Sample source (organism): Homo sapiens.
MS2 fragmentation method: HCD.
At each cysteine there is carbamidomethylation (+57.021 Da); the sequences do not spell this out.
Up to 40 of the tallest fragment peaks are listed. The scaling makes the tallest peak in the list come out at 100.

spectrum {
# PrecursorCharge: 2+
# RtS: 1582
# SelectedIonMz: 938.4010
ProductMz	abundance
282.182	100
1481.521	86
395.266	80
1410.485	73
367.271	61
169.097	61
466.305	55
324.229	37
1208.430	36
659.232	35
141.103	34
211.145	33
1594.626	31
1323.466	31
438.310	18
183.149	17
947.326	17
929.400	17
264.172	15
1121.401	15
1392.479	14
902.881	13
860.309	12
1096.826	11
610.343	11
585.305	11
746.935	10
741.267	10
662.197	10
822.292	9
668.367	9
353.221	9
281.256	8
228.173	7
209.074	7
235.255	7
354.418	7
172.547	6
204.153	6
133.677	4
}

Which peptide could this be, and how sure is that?
APLLASDSSSSGGSHSEDGD (0.99)

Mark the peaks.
[(659.23, "y6"), (860.31, "y9"), (947.33, "y10"), (1121.40, "y12"), (1208.43, "y13"), (1323.47, "y14"), (1410.49, "y15"), (1481.52, "y16"), (741.27, "y16^2+"), (1594.63, "y17"), (902.88, "y19^2+"), (169.10, "b2"), (282.18, "b3"), (395.27, "b4"), (466.31, "b5"), (668.37, "b7"), (1392.48, "y15-H2O"), (264.17, "b3-H2O"), (141.10, "a2"), (367.27, "a4"), (438.31, "a5"), (929.40, "precursor-H2O^2+"), (183.15, "int(PL-CO)"), (211.15, "int(PL)"), (324.23, "int(PLL)")]

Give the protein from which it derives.
Serine/threonine-protein phosphatase 6 regulatory subunit 2 (PPP6R2, O75170), residues 815 to 834.

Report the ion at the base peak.
At m/z 282.182: b3, corresponding to the first 3 residues (APL), charge 1+.

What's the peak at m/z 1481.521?
m/z 1481.521 corresponds to y16, i.e. the last 16 residues (ASDSSSSGGSHSEDGD), charge 1+.

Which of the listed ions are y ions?
y6, y9, y10, y12, y13, y14, y15, y16, y17 and y19.